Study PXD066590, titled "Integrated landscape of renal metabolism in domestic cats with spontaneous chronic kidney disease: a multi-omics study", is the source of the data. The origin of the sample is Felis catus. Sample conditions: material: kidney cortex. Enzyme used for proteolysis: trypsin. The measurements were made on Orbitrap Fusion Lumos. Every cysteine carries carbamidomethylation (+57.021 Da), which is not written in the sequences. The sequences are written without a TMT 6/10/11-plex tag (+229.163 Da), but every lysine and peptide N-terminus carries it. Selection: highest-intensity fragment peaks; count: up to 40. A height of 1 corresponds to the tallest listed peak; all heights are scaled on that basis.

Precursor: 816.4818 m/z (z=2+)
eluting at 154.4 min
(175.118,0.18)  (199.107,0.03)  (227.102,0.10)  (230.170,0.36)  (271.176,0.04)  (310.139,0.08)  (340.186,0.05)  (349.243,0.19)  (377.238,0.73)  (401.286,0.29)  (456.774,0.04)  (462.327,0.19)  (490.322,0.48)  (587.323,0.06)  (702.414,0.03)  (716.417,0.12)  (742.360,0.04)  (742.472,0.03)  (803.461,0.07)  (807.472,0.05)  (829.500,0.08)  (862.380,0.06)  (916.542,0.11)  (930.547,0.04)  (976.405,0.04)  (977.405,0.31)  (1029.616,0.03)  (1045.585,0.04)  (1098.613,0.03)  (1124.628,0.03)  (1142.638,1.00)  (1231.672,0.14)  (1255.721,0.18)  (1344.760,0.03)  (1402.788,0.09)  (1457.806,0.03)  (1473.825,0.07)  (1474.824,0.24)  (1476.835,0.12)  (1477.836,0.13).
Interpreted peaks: 175.118 = y1 | 401.286 = y3 | 702.414 = y6 | 803.461 = y7 | 916.542 = y8 | 1045.585 = y9 | 1142.638 = y10 | 1255.721 = y11 | 377.238 = b1 | 490.322 = b2 | 716.417 = b4 | 829.500 = b5 | 930.547 = b6 | 1029.616 = b7 | 1231.672 = b9 | 1344.760 = b10 | 271.176 = y2-NH3 | 1124.628 = y10-H2O | 349.243 = a1 | 462.327 = a2 | 807.472 = parent-H2O^2 | 199.107 = int(PE-CO) | 227.102 = int(PE) | 340.186 = int(IPE) | 230.170 = cleaved tag
Proposed peptide: FIPEITVSDILR
Match probability: 99%
Modifications: only the fixed ones; Molecular formula: C73[13C]4H127N16[15N]O21; Calculated monoisotopic mass: 1630.9497 Da; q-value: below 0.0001; Protein match: L-2-hydroxyglutarate dehydrogenase, mitochondrial (L2HGDH, A0ABI7WK43)